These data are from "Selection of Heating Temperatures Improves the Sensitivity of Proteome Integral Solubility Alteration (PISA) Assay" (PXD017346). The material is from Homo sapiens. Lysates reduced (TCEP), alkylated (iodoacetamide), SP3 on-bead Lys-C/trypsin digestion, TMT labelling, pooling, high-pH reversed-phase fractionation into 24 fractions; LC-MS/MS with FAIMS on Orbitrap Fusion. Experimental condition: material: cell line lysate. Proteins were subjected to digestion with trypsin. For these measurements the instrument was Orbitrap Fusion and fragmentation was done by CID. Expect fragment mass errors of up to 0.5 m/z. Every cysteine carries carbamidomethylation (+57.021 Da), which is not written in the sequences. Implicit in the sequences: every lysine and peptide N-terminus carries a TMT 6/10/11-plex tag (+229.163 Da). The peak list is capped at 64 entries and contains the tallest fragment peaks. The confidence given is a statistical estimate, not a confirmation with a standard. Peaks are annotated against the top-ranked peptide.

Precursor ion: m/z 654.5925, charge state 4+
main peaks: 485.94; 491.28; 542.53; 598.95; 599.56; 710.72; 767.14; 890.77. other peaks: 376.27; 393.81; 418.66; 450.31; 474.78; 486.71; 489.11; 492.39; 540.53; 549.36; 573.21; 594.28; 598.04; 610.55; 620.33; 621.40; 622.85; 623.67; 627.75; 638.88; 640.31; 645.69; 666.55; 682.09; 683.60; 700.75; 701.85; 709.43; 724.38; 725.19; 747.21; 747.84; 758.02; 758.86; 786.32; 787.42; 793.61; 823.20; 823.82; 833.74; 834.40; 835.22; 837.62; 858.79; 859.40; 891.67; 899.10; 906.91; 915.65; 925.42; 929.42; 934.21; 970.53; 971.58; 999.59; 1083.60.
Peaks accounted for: 376.27: y1 | 491.28: y2 | 620.33: y3 | 710.72: y10^2+ | 767.14: y11^2+ | 786.32: b5 | 970.53: b7 | 485.94: b7^2+ | 1083.60: b8 | 542.53: b8^2+ | 598.95: b9^2+ | 627.75: b10^2+ | 890.77: b14^2+ | 492.39: y2 isotope | 971.58: b7 isotope
Likeliest peptide: SLQDIIAILGM(+15.99)DELSEEDK + a sodium ion in place of a proton (+21.982 Da) (site open) - 0.90
Protein: ATP synthase F(1) complex subunit beta, mitochondrial (ATP5F1B, P06576)
Taxon: Homo sapiens
Neutral mass: 2614.341 Da